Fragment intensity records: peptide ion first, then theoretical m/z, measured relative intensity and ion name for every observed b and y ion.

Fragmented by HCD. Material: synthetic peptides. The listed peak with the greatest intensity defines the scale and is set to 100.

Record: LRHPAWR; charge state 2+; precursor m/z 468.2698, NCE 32
175.119 ... 65 [y1]
270.192 ... 44 [b2]
288.174 ... 4 [b5²⁺]
333.677 ... 36 [y5²⁺]
361.198 ... 6 [y2]
381.214 ... 7 [b6²⁺]
407.251 ... 21 [b3]
411.728 ... 9 [y6²⁺]
529.288 ... 100 [y4]
575.341 ... 37 [b5]
666.347 ... 99 [y5]
761.421 ... 35 [b6]

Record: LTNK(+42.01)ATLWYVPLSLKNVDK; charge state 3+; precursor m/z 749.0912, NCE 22
147.113 ... 6 [y1]
215.139 ... 17 [b2]
485.771 ... 8 [b8²⁺]
499.287 ... 26 [b4]
507.303 ... 51 [y9²⁺]
556.837 ... 16 [y10²⁺]
567.303 ... 22 [b9²⁺]
570.325 ... 7 [b5]
616.837 ... 8 [b10²⁺]
731.409 ... 54 [y12²⁺]
784.456 ... 16 [b7]
787.951 ... 16 [y13²⁺]
838.475 ... 59 [y14²⁺]
873.993 ... 100 [y15²⁺]
959.046 ... 26 [y16²⁺]
970.536 ... 26 [b8]
1013.599 ... 100 [y9]
1016.067 ... 64 [y17²⁺]
1066.591 ... 9 [y18²⁺]
1133.599 ... 15 [b9]
1232.667 ... 6 [b10]

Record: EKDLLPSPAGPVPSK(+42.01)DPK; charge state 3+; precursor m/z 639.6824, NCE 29
147.113 ... 3 [y1]
244.166 ... 30 [y2]
258.145 ... 4 [b2]
357.195 ... 9 [y6²⁺]
373.172 ... 3 [b3]
455.256 ... 5 [y8²⁺]
483.766 ... 4 [y9²⁺]
486.256 ... 4 [b4]
504.772 ... 2 [b10²⁺]
529.298 ... 2 [y4]
567.811 ... 21 [y11²⁺]
599.340 ... 14 [b5]
611.327 ... 4 [y12²⁺]
616.330 ... 4 [y5]
659.854 ... 9 [y13²⁺]
696.393 ... 2 [b6]
713.383 ... 100 [y6]
716.396 ... 3 [y14²⁺]
783.425 ... 10 [b7]
812.451 ... 4 [y7]
909.504 ... 19 [y8]
951.515 ... 5 [b9]
966.525 ... 15 [y9]
1008.536 ... 13 [b10]
1037.563 ... 6 [y10]
1134.615 ... 3 [y11]
1204.657 ... 4 [b12]

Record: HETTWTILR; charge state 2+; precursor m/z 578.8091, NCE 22
175.119 ... 8 [y1]
267.109 ... 84 [b2]
288.203 ... 2 [y2]
368.156 ... 9 [b3]
401.287 ... 3 [y3]
469.204 ... 3 [b4]
502.335 ... 7 [y4]
655.283 ... 2 [b5]
688.414 ... 8 [y5]
789.462 ... 14 [y6]
869.415 ... 5 [b7]
890.509 ... 100 [y7]
982.499 ... 3 [b8]
1019.552 ... 48 [y8]